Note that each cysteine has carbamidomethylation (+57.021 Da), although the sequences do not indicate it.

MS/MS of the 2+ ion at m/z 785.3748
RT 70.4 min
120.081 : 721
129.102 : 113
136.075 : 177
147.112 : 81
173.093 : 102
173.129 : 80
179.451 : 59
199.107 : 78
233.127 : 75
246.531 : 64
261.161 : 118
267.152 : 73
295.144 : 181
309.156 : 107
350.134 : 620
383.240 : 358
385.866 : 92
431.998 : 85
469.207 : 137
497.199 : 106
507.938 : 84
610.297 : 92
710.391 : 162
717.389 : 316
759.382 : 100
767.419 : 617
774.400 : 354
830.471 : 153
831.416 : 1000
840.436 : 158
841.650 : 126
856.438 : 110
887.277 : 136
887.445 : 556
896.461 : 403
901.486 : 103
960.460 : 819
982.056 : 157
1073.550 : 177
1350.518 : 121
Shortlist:
- SDFFLEGPFM[Oxidation]PPR[Methyl] | 0.99
Elemental formula: C74H104N16O20S | Protein: Eukaryotic translation initiation factor 4 gamma 2 (EIF4G2, P78344) | Taxon: Homo sapiens | Residues the ladder does not order: S1-F3, P8-M10, P11-R13
Fragment assignments: y3 = 383.240 | y6 = 774.400 | y7 = 831.416 | y8 = 960.460 | y9 = 1073.550 | b3 = 350.134 | b4 = 497.199 | b5 = 610.297 | y7-64 = 767.419 | y8-64 = 896.461 | a4 = 469.207 | internal-FL = 261.161 | internal-FF-28 = 267.152 | internal-FF = 295.144 | imm. F = 120.081

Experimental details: Sample species: Homo sapiens. The digesting enzyme was trypsin. The data were collected using HCD fragmentation.